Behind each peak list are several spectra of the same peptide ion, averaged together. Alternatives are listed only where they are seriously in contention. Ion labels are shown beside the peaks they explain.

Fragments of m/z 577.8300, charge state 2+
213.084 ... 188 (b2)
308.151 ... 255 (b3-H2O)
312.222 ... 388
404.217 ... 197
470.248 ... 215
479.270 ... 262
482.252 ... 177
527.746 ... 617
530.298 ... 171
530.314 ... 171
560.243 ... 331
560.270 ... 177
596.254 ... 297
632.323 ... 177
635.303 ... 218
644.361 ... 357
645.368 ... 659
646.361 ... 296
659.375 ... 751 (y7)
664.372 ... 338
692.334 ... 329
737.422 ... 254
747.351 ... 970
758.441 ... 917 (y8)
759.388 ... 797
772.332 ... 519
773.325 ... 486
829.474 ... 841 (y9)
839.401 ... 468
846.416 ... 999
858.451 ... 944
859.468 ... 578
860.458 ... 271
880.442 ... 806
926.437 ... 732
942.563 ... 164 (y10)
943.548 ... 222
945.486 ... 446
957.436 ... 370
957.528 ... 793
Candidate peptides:
* DPIAVGALAATR [good, 90%]
Modified residues: none; Matched intensity: 17%; Order not shown by the fragments: D1-P2, G6-R12

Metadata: organism=Zea mays. Acquired with CID fragmentation.